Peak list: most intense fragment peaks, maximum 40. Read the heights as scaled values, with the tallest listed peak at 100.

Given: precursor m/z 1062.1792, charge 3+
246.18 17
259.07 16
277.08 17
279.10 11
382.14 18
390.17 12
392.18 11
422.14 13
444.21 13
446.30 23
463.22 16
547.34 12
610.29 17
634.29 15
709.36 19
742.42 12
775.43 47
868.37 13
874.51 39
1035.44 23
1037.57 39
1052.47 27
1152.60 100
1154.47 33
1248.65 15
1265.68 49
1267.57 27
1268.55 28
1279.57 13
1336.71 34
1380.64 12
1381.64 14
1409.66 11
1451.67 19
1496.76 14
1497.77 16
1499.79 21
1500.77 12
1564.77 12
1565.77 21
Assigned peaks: y2 = 246.18, internal EM(+15.99)-H2O = 259.07, internal EM(+15.99) = 277.08, internal YD = 279.10, internal M(+15.99)YA = 382.14, internal IEM(+15.99) = 390.17, internal LYD = 392.18, y4 = 446.30, b4 = 463.22, y5 = 547.34, b5 = 610.29, internal PFIEM(+15.99) = 634.29, b6 = 709.36, y7 = 775.43, y8 = 874.51, b9-NH3 = 1035.44, y9 = 1037.57, b9 = 1052.47, y10 = 1152.60, y11-NH3 = 1248.65, y11 = 1265.68, b11-NH3 = 1279.57, y12 = 1336.71, b12 = 1409.66, y13 = 1499.79
Match: ALYDFVDNNPFIEM(+15.99)YAIDYVNNTSIVK
Posterior probability: 99%
Lower-ranked matches: nothing close
Elemental formula: C146H214N32O46S; Mass error: +1.5 ppm; Bond coverage: 15 of 26; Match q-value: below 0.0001; Protein: GM14349p (anon-WO0153538.36, Q9VAC1); Protein positions: 315-341; Precursor neutral mass: 3183.516 Da

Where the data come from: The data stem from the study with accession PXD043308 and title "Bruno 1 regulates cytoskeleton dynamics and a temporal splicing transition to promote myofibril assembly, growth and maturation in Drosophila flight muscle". Taxonomy: Drosophila melanogaster. Sample details: material: flight muscle. The peptides result from digestion with trypsin. Spectra were acquired by HCD fragmentation; the instrument was Q Exactive HF.